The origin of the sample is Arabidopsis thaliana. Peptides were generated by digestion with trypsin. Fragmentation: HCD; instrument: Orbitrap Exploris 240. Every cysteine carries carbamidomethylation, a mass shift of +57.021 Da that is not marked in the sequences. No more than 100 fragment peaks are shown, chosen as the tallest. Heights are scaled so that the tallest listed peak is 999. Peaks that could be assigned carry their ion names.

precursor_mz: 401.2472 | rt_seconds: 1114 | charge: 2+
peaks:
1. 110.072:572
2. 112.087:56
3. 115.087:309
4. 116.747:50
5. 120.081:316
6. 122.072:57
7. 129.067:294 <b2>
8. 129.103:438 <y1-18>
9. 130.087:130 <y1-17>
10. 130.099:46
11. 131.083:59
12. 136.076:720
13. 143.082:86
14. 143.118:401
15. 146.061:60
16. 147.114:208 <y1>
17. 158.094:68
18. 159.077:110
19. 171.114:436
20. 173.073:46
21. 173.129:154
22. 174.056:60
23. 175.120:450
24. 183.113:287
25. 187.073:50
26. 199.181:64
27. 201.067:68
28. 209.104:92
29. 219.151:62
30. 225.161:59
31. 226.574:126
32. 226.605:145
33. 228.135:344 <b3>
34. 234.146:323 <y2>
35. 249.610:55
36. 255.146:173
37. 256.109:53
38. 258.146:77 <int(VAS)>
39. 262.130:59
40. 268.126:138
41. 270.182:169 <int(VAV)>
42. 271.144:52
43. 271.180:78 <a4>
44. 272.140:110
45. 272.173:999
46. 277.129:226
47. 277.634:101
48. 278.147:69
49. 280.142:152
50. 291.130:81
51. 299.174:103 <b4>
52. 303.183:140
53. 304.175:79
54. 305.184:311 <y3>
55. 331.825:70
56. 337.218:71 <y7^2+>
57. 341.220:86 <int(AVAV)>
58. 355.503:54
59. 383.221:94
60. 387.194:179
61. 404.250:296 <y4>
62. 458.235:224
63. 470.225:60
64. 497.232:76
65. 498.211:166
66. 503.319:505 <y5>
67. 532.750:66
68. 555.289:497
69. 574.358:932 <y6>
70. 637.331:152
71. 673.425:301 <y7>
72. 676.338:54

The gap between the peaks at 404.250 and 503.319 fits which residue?
The gap amounts to 99.069; the matching residue is valine (V) at residue mass 99.068.

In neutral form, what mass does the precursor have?
It comes to 800.480 Da, via (m/z − 1.00728) × 2.

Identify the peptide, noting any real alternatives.
GAVAVVASK, probability 99%